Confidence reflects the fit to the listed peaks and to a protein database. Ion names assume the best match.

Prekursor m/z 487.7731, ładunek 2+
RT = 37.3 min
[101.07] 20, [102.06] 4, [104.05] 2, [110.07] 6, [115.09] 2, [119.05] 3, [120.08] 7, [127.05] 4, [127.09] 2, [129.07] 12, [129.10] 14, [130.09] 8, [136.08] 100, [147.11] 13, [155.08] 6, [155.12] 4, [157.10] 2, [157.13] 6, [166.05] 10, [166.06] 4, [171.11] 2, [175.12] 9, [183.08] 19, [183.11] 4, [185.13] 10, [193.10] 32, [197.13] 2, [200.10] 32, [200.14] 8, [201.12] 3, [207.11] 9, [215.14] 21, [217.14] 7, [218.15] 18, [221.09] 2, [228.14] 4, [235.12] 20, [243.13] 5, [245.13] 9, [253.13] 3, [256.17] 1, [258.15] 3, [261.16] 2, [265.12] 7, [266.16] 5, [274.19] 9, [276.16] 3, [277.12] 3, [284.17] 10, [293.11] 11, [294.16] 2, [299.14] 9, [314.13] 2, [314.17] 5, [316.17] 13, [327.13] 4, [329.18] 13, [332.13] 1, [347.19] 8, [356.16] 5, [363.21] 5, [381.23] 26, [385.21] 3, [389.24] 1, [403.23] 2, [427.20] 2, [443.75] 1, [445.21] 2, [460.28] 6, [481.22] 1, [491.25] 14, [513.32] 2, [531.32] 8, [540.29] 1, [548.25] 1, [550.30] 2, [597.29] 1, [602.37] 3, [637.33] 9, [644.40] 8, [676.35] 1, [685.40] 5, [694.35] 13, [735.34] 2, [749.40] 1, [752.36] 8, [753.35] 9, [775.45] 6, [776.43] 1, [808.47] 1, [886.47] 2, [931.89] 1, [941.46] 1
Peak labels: 147.11 [y1], 218.15 [y2], 347.19 [y3], 460.28 [y4], 531.32 [y5], 266.16 [y5(2+)], 644.40 [y6], 775.45 [y7], 200.10 [b2], 129.10 [y1-H2O], 130.09 [y1-NH3], 200.14 [y2-H2O], 201.12 [y2-NH3], 329.18 [y3-H2O], 886.47 [y8-NH3], 183.08 [b2-NH3], 427.20 [b4-NH3], 314.17 [int. AIE], 316.17 [int. MLA], 385.21 [int. AIEA], 102.06 [immonium E], 104.05 [immonium M]
Putative peptide: AQMLAIEAK, 99%
Modified residues: none; Chemical formula: C42H75N11O13S; Monoisotopic mass: 973.5267 Da; Error: +5.1 ppm; Share of listed intensity explained: 28%; Protein: Methyl-accepting chemotaxis protein (HMPREF9195_00325, A0AA87NN47); Protein positions: 125-133; Precursor neutral mass: 973.532 Da; Order not shown by the fragments: A1-Q2

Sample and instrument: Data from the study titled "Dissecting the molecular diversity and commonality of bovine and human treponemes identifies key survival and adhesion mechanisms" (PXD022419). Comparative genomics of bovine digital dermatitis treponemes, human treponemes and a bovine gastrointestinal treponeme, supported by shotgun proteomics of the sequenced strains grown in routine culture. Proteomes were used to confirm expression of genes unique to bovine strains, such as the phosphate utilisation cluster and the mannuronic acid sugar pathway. Sample conditions: organism: Treponema sp. T19; material: cell pellet. Digestion: trypsin. MS/MS acquired on Q Exactive.